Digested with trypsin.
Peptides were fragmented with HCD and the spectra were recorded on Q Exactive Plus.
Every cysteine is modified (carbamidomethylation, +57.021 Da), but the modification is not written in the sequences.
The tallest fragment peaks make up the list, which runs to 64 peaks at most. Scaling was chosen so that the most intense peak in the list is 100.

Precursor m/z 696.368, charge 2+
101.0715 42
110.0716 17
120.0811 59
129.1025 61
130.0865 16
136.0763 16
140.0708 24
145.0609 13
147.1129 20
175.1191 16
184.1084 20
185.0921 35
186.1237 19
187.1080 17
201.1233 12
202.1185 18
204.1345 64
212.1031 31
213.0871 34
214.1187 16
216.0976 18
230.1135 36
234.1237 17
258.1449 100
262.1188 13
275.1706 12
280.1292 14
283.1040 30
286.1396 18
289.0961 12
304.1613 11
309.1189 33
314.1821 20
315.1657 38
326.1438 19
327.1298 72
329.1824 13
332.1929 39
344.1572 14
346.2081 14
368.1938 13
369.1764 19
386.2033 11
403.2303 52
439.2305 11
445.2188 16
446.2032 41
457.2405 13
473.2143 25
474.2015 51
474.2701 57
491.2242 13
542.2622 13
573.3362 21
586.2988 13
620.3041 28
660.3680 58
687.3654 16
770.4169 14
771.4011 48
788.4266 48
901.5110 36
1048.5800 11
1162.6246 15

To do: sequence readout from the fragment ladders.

Precursor: m/z 696.368; charge: 2+; neutral mass: 1390.721 Da.

Beginning at water plus a proton (19.018), read the y ions from the C-terminus:
y1 147.1129: +128.0951 = K
y2 204.1345: +57.0216 = G
y3 332.1929: +128.0584 = Q
y4 403.2303: +71.0374 = A
y5 474.2701: +71.0398 = A
y6 573.3362: +99.0661 = V
y7 660.3680: +87.0318 = S
y8 788.4266: +128.0586 = Q
y9 901.5110: +113.0844 = L/I
y10 1048.5800: +147.0690 = F
y11 1162.6246: +114.0446 = N
The whole peptide (MH+) lies 229.10 above the last y ion, matching a gap, perhaps Q + T

The b ladder begins at 1.007 (a proton) and is read from the N-terminus:
b2 230.1135: +229.1062 = a gap, perhaps Q + T
b3 344.1572: +114.0437 = N
b4 491.2242: +147.0670 = F

Combined: <229.1062>NFLQSVAAQGK. These steps give only the mass of each gap. Read L as L or I.

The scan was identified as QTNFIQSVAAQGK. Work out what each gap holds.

229.1062: QT, 229.106 by calculation
Calculated mass 1390.720 Da; observed 1390.721 Da.

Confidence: 99%
Peak identities: y1+ = 147.1129 | y2+ = 204.1345 | y3+ = 332.1929 | y4+ = 403.2303 | y5+ = 474.2701 | y6+ = 573.3362 | y7+ = 660.3680 | y8+ = 788.4266 | y9+ = 901.5110 | y10+ = 1048.5800 | y11+ = 1162.6246 | b2+ = 230.1135 | b3+ = 344.1572 | b4+ = 491.2242 | y1-H2O+ = 129.1025 | y1-NH3+ = 130.0865 | y2-H2O+ = 186.1237 | y2-NH3+ = 187.1080 | y3-H2O+ = 314.1821 | y3-NH3+ = 315.1657 | y4-NH3+ = 386.2033 | y5-NH3+ = 457.2405 | y8-H2O+ = 770.4169 | y8-NH3+ = 771.4011 | b2-H2O+ = 212.1031 | b2-NH3+ = 213.0871 | b3-H2O+ = 326.1438 | b3-NH3+ = 327.1298 | b4-H2O+ = 473.2143 | b4-NH3+ = 474.2015 | b5-H2O+ = 586.2988 | a1+ = 101.0715 | a2+ = 202.1185 | parent-H2O++ = 687.3654 | internal TN = 216.0976 | internal NF-CO = 234.1237 | internal SVA = 258.1449 | internal NF = 262.1188 | internal IQS = 329.1824 | Imm-F = 120.0811